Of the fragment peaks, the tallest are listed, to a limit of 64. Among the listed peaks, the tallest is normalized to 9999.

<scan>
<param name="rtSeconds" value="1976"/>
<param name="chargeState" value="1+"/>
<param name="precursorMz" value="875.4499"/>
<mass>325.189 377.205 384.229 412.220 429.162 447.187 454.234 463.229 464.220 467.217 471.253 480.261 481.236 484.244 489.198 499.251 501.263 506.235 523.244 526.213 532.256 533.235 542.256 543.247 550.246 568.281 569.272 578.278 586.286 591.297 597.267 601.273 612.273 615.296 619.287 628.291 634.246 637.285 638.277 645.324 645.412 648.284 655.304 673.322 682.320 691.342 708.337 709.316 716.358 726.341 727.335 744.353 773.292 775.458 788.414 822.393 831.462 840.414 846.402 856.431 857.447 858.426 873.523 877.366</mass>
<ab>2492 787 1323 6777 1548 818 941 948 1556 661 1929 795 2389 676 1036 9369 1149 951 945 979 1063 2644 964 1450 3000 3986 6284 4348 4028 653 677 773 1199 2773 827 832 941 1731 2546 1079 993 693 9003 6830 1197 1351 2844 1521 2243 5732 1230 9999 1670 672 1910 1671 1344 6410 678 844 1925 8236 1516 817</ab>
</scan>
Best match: SPLNSSSAL
Est. probability: 99%
Modified residues: none
Error: +3.4 ppm
Intensity explained: 57%
Bonds covered: 7 of 8
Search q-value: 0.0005
Source protein: Guanine nucleotide-binding protein-like 3 (GNL3, Q9BVP2)
Residues: 312-320
Residues the ladder does not order: P2-L3
Interpreted peaks: y4 377.205, y6 578.278, y8 788.414, b4 412.220, b5 499.251, b6 586.286, b7 673.322, b8 744.353, b5-H2O 481.236, b6-H2O 568.281, b7-H2O 655.304, b8-H2O 726.341, b8-NH3 727.335, a4 384.229, a5 471.253, a7 645.324, a8 716.358, p-H2O 857.447, p-NH3 858.426, int PLN 325.189

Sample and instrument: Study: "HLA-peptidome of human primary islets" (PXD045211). In terms of species, the sample is from Homo sapiens. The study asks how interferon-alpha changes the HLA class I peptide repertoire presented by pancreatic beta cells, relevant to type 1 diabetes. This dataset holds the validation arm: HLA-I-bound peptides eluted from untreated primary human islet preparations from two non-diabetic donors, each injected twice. Islets lysed by bead beating in IGEPAL buffer; HLA-I complexes immunoprecipitated with W6/32 beads, peptides acid-eluted, 5 kDa filtered, C18 cleaned; nanoElute Aurora C18 60 min gradient on timsTOF SCP, DDA-PASEF. No digest: the peptides were measured without adding a protease. Instrument used: timsTOF SCP.